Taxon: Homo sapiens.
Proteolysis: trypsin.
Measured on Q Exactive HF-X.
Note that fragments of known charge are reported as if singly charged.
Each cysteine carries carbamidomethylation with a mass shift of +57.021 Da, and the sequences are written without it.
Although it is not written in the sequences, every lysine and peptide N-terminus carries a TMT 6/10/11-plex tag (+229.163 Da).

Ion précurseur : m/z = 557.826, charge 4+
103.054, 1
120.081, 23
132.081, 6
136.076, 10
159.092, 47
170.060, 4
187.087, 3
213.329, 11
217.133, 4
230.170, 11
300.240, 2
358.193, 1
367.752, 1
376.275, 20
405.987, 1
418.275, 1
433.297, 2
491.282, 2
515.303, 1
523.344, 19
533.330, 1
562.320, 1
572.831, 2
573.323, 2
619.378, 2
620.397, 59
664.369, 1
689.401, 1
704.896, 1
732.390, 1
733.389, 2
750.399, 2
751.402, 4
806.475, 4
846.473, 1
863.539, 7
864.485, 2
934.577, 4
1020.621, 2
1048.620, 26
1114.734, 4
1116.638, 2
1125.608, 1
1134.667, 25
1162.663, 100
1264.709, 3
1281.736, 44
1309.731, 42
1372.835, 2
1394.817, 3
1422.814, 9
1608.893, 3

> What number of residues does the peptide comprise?
12 residues in total.

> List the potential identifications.
FKEANNFLWPFK - 0.99

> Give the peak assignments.
* 120.08 = imm(F)
* 159.09 = imm(W)
* 230.17 = tag ion
* 367.75 = b_2²⁺
* 376.28 = y_1
* 523.34 = y_2
* 572.83 = b_6-H2O²⁺
* 573.32 = b_6-NH3²⁺
* 620.40 = y_3
* 806.48 = y_4
* 863.54 = b_3
* 934.58 = b_4
* 1020.62 = a_5
* 1048.62 = b_5
* 1134.67 = a_6
* 1162.66 = b_6
* 1281.74 = a_7
* 1309.73 = b_7
* 1394.82 = a_8
* 1422.81 = b_8
* 1608.89 = b_9

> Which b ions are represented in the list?
b2, b3, b4, b5, b6, b7, b8 and b9.